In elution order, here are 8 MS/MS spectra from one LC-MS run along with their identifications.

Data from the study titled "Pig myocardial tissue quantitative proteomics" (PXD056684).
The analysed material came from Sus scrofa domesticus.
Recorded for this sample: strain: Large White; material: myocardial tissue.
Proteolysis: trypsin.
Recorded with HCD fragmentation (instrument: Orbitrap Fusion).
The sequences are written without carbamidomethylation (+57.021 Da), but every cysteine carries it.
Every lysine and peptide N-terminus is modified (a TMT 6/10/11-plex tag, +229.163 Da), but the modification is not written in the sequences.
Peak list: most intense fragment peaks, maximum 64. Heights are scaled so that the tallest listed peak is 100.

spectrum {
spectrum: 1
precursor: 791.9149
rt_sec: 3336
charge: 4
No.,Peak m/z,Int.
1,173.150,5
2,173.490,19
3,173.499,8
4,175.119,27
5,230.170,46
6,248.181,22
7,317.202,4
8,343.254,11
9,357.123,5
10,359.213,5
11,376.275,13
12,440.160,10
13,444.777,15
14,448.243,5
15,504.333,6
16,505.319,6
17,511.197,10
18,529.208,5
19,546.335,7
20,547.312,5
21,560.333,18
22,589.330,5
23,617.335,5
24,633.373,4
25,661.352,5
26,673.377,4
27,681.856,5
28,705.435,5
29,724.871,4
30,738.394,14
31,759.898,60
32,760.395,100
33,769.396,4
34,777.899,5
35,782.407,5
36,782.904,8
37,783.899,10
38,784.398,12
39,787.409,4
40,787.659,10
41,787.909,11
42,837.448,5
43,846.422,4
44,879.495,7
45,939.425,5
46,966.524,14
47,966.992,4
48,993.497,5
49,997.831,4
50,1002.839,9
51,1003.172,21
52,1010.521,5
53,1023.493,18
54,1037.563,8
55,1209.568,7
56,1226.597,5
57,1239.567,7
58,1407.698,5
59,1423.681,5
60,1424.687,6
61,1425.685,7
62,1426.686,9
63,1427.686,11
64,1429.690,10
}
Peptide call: SMVNTKPEQAEEESEEVREQK
Probability correct: 99%
Other possibilities: none close
Chemical formula: C124[13C]12H225N32[15N]3O48S | Bonds covered: 14 of 20
Explained peaks:
m/z 230.170: intact tag
m/z 317.202: b1
m/z 376.275: y1
m/z 444.777: y5++
m/z 448.243: b2
m/z 504.333: y2
m/z 547.312: b3
m/z 560.333: b6++
m/z 617.335: y8++
m/z 633.373: y3
m/z 661.352: b4
m/z 673.377: b8++
m/z 681.856: y9++
m/z 787.409: parent-H2O++++
m/z 787.659: parent-NH3++++
m/z 787.909: parent-NH3++++ isotope
m/z 837.448: b11++
m/z 846.422: y12++
m/z 1023.493: y15++

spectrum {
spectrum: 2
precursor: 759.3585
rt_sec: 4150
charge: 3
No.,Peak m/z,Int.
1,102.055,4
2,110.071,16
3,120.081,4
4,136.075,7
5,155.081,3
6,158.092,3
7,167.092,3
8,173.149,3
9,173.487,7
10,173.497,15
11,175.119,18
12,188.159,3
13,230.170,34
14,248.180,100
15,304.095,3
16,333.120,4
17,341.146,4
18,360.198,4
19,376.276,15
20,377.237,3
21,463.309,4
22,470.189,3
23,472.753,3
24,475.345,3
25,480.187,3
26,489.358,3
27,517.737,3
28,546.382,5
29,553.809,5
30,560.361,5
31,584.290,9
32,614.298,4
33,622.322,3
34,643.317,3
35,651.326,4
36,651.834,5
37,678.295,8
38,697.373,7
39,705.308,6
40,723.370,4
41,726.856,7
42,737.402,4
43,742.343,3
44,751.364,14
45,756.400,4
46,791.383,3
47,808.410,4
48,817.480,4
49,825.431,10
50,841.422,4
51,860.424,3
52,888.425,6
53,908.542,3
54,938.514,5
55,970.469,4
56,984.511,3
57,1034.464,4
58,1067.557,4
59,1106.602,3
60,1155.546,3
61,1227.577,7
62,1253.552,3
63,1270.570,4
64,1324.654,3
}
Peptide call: FMNEHPGGEEVLM[Oxidation]EQAGR
Probability correct: 90%
Other possibilities: none close
Chemical formula: C93[13C]4H151N26[15N]O32S2 | Bonds covered: 5 of 17
Explained peaks:
m/z 102.055: Imm-E
m/z 110.071: Imm-H
m/z 120.081: Imm-F
m/z 158.092: y1-NH3
m/z 175.119: y1
m/z 230.170: intact tag
m/z 377.237: b1
m/z 622.322: b3
m/z 643.317: y6-CH4SO
m/z 723.370: a4
m/z 751.364: b4
m/z 756.400: y7-CH4SO
m/z 860.424: a5
m/z 888.425: b5
m/z 984.511: y9-CH4SO
m/z 1324.654: y13-CH4SO
Probably co-isolated: M[Oxidation]EGDLNEM[Oxidation]EIQLNHANR/3 at m/z 759.02, with y3 360.198, b4 678.295, b5 791.383, b7 1034.464

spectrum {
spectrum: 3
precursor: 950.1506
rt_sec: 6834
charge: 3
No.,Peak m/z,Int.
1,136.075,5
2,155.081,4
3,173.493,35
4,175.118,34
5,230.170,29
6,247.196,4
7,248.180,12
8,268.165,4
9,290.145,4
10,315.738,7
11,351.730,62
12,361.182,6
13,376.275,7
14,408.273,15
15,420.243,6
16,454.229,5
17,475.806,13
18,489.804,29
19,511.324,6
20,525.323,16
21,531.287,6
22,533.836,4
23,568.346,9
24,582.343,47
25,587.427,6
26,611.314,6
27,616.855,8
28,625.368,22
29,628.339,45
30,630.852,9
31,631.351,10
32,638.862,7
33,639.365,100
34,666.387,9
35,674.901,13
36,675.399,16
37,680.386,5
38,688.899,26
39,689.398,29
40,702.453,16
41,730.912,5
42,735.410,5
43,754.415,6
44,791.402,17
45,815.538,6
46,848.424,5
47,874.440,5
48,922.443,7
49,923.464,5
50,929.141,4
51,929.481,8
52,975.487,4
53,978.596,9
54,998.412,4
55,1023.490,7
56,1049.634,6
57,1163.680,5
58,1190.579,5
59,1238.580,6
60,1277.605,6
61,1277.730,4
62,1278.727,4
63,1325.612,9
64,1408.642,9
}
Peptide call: KDLYANNVM[Oxidation]SGGTTMYPGIADR
Probability correct: 99%
Other possibilities: none close
Chemical formula: C117[13C]8H200N30[15N]2O39S2 | Bonds covered: 18 of 21
Explained peaks:
m/z 136.075: Imm-Y
m/z 155.081: int PG
m/z 175.118: y1
m/z 230.170: intact tag
m/z 268.165: int PGI
m/z 290.145: y2
m/z 351.730: b2++
m/z 361.182: y3
m/z 408.273: b3++
m/z 454.229: int PGIAD
m/z 489.804: b4++
m/z 525.323: b5++
m/z 531.287: y5
m/z 582.343: b6++
m/z 587.427: b1
m/z 611.314: y6-NH3
m/z 628.339: y6
m/z 630.852: b7-NH3++
m/z 631.351: b7-NH3++ isotope
m/z 639.365: b7++
m/z 680.386: b8-NH3++
m/z 688.899: b8++
m/z 689.398: b8++ isotope
m/z 702.453: b2
m/z 791.402: y7
m/z 815.538: b3
m/z 922.443: y8
m/z 978.596: b4
m/z 1023.490: y9
m/z 1049.634: b5
m/z 1163.680: b6
m/z 1238.580: y12
m/z 1277.730: b7
m/z 1278.727: b7 isotope
m/z 1325.612: y13
m/z 1408.642: y14-CH4SO

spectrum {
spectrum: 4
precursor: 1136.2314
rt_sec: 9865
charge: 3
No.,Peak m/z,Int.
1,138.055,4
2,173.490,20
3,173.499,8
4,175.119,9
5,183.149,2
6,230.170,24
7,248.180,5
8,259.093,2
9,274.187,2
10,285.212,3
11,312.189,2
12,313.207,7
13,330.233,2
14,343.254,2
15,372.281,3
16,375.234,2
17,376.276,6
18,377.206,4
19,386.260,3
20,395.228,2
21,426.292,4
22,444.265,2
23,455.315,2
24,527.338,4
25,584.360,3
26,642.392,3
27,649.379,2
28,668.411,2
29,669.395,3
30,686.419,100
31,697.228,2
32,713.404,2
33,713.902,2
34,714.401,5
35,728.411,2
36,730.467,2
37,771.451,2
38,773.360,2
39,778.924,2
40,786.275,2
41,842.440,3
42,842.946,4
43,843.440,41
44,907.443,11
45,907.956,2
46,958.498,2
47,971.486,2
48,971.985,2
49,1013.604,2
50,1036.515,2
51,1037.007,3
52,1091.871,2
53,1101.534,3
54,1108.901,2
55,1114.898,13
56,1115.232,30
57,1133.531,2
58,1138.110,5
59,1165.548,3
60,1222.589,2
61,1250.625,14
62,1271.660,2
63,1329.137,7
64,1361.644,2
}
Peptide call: M[Oxidation]LTGSGDPKEEEEEEEELVDPLTTVR
Probability correct: 90%
Other possibilities: none close
Chemical formula: C138[13C]8H238N32[15N]2O56S | Bonds covered: 7 of 25
Explained peaks:
m/z 175.119: y1
m/z 230.170: intact tag
m/z 274.187: y2
m/z 312.189: int PLT
m/z 375.234: y3
m/z 377.206: b1
m/z 426.292: b2-CH4SO
m/z 527.338: b3-CH4SO
m/z 584.360: b4-CH4SO
m/z 668.411: y6-H2O
m/z 669.395: y6-NH3
m/z 686.419: y6
m/z 713.404: int PKEE
m/z 728.411: b6-CH4SO
m/z 842.440: int PKEEE
m/z 843.440: b7-CH4SO
m/z 907.443: b7
m/z 971.486: int PKEEEE
m/z 1013.604: y9
m/z 1114.898: parent-CH4SO+++
m/z 1115.232: parent-CH4SO+++ isotope
m/z 1250.625: y19++

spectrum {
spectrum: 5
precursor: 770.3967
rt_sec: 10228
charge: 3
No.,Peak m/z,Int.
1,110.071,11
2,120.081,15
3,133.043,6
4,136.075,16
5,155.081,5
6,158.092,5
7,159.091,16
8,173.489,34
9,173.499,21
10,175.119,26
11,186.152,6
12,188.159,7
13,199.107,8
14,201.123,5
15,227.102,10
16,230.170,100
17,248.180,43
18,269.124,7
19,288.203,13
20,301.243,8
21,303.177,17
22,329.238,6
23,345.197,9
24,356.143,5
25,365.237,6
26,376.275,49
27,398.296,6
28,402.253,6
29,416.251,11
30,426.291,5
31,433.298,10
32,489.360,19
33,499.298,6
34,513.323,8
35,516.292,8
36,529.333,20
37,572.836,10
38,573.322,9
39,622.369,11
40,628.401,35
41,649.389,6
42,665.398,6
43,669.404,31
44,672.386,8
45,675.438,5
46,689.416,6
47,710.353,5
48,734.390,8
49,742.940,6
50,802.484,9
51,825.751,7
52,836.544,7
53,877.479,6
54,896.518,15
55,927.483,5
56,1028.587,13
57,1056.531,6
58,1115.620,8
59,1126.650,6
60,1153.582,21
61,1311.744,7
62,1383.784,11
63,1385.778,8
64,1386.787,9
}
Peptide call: WIVPGGGMEPEEEPGVAAVR
Probability correct: 90%
Other possibilities: none close
Chemical formula: C100[13C]4H162N25[15N]O31S | Bonds covered: 9 of 19
Explained peaks:
m/z 158.092: y1-NH3
m/z 159.091: Imm-W
m/z 175.119: y1
m/z 230.170: intact tag
m/z 269.124: int PGGG
m/z 356.143: int EPE
m/z 416.251: b1
m/z 529.333: b2
m/z 628.401: b3
m/z 669.404: y7
m/z 896.518: b7
m/z 927.483: y9
m/z 1056.531: y10
m/z 1153.582: y11

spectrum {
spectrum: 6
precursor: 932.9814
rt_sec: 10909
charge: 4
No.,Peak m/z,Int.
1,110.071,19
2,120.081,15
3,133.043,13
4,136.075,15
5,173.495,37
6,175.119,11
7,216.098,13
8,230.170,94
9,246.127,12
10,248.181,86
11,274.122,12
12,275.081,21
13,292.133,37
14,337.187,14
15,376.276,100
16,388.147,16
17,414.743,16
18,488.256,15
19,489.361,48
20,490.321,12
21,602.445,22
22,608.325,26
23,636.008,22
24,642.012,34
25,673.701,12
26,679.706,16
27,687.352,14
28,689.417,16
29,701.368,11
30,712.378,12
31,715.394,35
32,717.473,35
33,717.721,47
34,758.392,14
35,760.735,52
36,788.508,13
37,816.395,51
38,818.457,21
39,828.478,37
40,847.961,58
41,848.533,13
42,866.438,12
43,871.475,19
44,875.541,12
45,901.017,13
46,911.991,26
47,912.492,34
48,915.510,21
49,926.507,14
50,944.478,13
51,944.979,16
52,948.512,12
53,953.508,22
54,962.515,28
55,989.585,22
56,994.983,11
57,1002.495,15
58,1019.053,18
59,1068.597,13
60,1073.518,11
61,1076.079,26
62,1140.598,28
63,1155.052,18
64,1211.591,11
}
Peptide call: AAQSQLSQGDLVVAIDGVNTDTM[Oxidation]THLEAQNK
Probability correct: 90%
Other possibilities: none close
Chemical formula: C151[13C]8H264N42[15N]2O56S | Bonds covered: 8 of 30
Explained peaks:
m/z 110.071: Imm-H
m/z 230.170: intact tag
m/z 376.276: y1
m/z 490.321: y2
m/z 689.417: y4
m/z 715.394: b5
m/z 818.457: y5
m/z 828.478: b6
m/z 915.510: b7
m/z 1068.597: y7
Probably co-isolated: EEQAEPDGTEEADKSAYLM[Oxidation]GLNSADLLK/4 at m/z 932.73, with b2 488.256, y2 489.361, y3 602.445, b4 687.352, y4 717.473, y5 788.508, b5 816.395, y6 875.541, y7 989.585

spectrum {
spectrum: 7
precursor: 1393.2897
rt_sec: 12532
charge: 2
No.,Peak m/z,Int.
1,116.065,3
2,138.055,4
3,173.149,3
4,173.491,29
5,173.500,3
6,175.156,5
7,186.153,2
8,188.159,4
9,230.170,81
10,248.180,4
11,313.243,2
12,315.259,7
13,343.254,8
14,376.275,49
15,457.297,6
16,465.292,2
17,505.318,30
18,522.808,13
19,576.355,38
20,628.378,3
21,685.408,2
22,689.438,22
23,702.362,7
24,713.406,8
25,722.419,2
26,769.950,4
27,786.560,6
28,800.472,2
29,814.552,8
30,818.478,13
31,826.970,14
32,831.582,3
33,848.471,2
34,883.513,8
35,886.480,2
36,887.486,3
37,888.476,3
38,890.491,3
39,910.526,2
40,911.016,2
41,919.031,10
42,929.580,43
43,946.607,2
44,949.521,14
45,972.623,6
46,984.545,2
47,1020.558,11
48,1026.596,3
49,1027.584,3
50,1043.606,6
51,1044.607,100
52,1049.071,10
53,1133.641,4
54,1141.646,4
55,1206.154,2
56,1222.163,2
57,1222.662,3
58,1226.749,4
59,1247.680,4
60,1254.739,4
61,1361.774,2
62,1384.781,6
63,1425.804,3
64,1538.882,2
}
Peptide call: LNKDDPIGNINLAMEIAEK
Probability correct: 99%
Other possibilities: none close
Chemical formula: C114[13C]12H212N27[15N]3O37S | Bonds covered: 16 of 18
Explained peaks:
m/z 230.170: intact tag
m/z 315.259: a1
m/z 343.254: b1
m/z 376.275: y1
m/z 457.297: b2
m/z 505.318: y2
m/z 576.355: y3
m/z 689.438: y4
m/z 702.362: int NKDD
m/z 713.406: b9++
m/z 769.950: b10++
m/z 786.560: a3
m/z 800.472: y5-H2O
m/z 814.552: b3
m/z 818.478: y5
m/z 826.970: b11++
m/z 883.513: b12++
m/z 910.526: b13-NH3++
m/z 919.031: b13++
m/z 929.580: b4
m/z 949.521: y6
m/z 984.545: b14++
m/z 1020.558: y7
m/z 1026.596: b5-H2O
m/z 1027.584: b5-NH3
m/z 1044.607: b5
m/z 1049.071: b15++
m/z 1133.641: y8
m/z 1222.163: y18++
m/z 1222.662: y18++ isotope
m/z 1226.749: a7
m/z 1247.680: y9
m/z 1254.739: b7
m/z 1384.781: parent-NH3++
m/z 1425.804: b9
m/z 1538.882: b10

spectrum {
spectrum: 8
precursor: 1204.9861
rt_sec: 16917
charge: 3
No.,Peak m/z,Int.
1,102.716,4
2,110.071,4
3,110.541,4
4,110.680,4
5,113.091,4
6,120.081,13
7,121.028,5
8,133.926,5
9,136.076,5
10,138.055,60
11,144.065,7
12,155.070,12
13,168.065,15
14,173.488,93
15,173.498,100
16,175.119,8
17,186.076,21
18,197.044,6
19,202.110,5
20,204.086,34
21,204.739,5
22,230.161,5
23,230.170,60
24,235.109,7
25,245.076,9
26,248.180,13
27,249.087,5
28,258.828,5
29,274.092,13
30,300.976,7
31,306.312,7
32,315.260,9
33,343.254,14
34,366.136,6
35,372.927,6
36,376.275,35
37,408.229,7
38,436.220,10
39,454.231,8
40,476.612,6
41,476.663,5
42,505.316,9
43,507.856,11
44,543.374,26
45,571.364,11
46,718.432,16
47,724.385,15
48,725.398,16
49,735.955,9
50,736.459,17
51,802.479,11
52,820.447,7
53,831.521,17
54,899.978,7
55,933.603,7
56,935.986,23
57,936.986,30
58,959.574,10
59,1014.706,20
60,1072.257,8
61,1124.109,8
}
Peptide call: IVEFLQSFDEITAM[Oxidation]TGDGVNDAPALKK
Probability correct: 90%
Other possibilities: none close
Chemical formula: C153[13C]12H265N34[15N]3O50S | Bonds covered: 9 of 26
Explained peaks:
m/z 120.081: Imm-F
m/z 230.170: intact tag
m/z 315.260: a1
m/z 343.254: b1
m/z 376.275: y1
m/z 507.856: y5++
m/z 543.374: y6++
m/z 571.364: b3
m/z 718.432: b4
m/z 735.955: y10++
m/z 831.521: b5
m/z 959.574: b6
m/z 1014.706: y5